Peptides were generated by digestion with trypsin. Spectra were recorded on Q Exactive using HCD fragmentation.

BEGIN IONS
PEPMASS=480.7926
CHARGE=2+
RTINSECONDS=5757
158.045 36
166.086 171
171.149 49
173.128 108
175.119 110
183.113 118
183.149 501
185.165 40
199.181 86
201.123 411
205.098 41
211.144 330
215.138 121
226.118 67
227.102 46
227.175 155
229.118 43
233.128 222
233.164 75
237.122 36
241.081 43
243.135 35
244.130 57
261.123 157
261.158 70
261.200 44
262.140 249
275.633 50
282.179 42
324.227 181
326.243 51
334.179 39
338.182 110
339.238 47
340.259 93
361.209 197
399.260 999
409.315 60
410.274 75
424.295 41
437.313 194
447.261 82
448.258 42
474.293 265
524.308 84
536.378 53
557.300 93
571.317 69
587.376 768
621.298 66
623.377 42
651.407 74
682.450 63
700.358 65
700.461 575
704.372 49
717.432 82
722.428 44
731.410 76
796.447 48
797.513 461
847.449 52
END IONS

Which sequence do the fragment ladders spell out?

The precursor's neutral mass is 959.571 Da, given m/z 480.7926 and charge 2+.

y ladder, starting at 19.018 for water plus a proton, read from the C-terminus:
y2 262.140: +243.122 = tentatively D + K, or R + S, order unknown
y3 361.209: +99.069 = V
y4 474.293: +113.084 = L/I
y5 587.376: +113.083 = L/I
y6 700.461: +113.085 = L/I
y7 797.513: +97.052 = P
From the last y ion up to MH+: 163.06 = Y

Reading, N- to C-terminus: YPLLLV[gap 243.122] (unresolved stretches are given as masses). L = Leu or Ile.

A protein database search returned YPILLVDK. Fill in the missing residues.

243.122 = DK (calculated 243.122)
The whole peptide comes to 959.569 Da, against 959.571 measured.

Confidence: secure, 99%
Peaks accounted for: 399.26 -> y7++, 587.38 -> y5+, 700.46 -> y6+, 183.15 -> int PI-CO, 797.51 -> y7+, 211.14 -> int PI, 474.29 -> y4+, 262.14 -> y2+, 233.13 -> a2+, 361.21 -> y3+, 437.31 -> int PILL, 324.23 -> int PIL, 261.12 -> b2+, 227.18 -> int IL, 340.26 -> int ILL, 199.18 -> int IL-CO, 651.41 -> int PILLVD, 682.45 -> y6-H2O+, 244.13 -> y2-H2O+, 536.38 -> int PILLV, 326.24 -> int LLV